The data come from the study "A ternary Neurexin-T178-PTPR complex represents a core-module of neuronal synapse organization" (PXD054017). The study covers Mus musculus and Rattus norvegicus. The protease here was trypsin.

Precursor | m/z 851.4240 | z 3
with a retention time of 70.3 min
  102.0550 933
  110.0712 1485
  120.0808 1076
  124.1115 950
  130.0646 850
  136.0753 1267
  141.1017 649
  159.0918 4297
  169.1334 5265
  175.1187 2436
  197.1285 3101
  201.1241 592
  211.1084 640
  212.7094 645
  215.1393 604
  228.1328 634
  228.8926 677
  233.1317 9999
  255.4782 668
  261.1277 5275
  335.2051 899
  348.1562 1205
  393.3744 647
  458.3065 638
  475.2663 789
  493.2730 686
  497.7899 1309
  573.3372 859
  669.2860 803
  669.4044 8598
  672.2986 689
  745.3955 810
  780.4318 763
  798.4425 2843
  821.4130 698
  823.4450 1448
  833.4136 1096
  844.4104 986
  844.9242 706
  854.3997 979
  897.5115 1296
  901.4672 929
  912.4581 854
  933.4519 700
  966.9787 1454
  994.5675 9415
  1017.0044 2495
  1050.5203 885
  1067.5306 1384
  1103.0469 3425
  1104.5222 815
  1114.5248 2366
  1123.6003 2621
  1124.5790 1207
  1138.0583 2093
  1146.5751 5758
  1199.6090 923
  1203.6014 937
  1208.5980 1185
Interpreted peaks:
233.1317: a2
994.5675: y9
669.4044: y6
1146.5751: y20++
261.1277: b2
159.0918: imm. W
1103.0469: y19++
197.1285: b2-CH4SO
798.4425: y7
1123.6003: y10
1017.0044: y17++
175.1187: y1
1138.0583: y20-NH3++
1067.5306: y18++
497.7899: y9++
897.5115: y8
348.1562: b3
844.4104: y14++
102.0550: imm. E
335.2051: y6++
780.4318: y7-H2O
458.3065: y4
228.1328: VQ internal
201.1241: LS internal
Likeliest peptide: M(+15.99)LSATTMIVQWEEPVEPNGLIR plus a sodium ion in place of a proton (+21.982 Da), site not determined
Est. probability: 90%